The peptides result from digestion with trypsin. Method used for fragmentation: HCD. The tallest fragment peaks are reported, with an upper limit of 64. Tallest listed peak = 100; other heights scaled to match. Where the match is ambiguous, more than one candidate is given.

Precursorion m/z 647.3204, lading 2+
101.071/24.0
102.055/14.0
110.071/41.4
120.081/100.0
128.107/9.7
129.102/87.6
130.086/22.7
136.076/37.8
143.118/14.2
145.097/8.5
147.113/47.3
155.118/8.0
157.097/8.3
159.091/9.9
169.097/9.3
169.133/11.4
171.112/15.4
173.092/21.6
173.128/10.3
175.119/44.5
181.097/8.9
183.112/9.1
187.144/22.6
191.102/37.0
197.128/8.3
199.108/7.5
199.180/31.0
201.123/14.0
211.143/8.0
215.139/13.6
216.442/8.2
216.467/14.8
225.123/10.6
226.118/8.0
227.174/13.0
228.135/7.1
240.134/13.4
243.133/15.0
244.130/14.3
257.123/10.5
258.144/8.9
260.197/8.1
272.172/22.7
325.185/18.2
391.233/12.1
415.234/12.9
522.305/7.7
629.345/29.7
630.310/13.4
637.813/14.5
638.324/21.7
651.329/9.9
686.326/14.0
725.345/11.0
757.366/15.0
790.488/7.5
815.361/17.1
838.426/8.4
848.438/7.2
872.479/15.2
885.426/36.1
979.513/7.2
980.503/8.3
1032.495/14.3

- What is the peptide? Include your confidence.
  KEIEDAAQFATA, 0.99

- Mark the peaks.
  120.08 (imm(F)); 191.10 (y2); 885.43 (b8); 101.07 (imm(Q)); 173.09 (y2-H2O); 757.37 (b7); 1032.50 (b9); 244.13 (y3-H2O); 686.33 (b6); 102.06 (imm(E)); 240.13 (b2-H2O); 258.14 (b2)

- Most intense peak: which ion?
  m/z 120.081 is labelled imm(F), which refers to the immonium ion of phenylalanine.

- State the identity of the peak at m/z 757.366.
  That peak, m/z 757.366, is b7: the first 7 residues (KEIEDAA), charge 1+.

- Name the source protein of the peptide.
  Pyruvate dehydrogenase E1 component subunit alpha, somatic form, mitochondrial (Pdha1, P35486), residues 344 to 355.

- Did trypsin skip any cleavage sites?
  1, on the C-terminal side of K1.